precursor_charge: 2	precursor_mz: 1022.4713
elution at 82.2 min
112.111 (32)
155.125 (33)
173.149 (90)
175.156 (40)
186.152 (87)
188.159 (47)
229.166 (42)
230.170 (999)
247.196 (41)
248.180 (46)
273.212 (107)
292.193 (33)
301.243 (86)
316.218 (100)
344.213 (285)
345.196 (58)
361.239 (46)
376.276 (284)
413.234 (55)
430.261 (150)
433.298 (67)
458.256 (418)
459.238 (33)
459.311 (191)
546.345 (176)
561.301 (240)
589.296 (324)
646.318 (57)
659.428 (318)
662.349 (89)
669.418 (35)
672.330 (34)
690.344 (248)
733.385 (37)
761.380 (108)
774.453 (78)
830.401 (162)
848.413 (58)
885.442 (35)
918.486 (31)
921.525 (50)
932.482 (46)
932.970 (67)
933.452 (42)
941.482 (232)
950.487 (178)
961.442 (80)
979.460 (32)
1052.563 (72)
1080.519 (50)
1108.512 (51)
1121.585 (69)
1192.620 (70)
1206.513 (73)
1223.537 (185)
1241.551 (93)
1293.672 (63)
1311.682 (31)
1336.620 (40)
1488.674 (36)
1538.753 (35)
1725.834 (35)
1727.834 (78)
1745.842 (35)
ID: [TMT6plex]-NNMTASMFDLS[Phospho]M[Oxidation]K[TMT6plex] 80%; else [TMT6plex]-NNMTAS[Phospho]MFDLSM[Oxidation]K[TMT6plex] 20%
Explained peaks (best match):
376.276	y1 +K[TMT6plex]
344.213	b1 +[TMT6plex]-N
458.256	b2 +N
589.296	b3 +M
690.344	b4 +T
761.380	b5 +A
848.413	b6 +S
979.460	b7 +M
1241.551	b9 +FD
459.311	y2-CH4SO
672.330	b4-H2O
830.401	b6-H2O
961.442	b7-H2O
1108.512	b8-H2O
1223.537	b9-H2O
1336.620	b10-H2O
316.218	a1
430.261	a2
561.301	a3
662.349	a4
733.385	a5
230.170	whole tag

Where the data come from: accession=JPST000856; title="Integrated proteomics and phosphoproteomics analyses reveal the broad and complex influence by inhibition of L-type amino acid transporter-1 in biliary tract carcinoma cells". Sample source (organism): Homo sapiens. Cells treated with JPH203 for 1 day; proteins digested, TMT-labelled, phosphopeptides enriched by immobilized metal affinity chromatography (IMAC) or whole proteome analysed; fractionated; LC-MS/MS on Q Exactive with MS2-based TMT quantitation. Recorded for this sample: strain: HuCCT1; material: biliary tract cancer cells; extract: IMAC phosphopeptide enrichment. The digestion used trypsin. Measured on Q Exactive.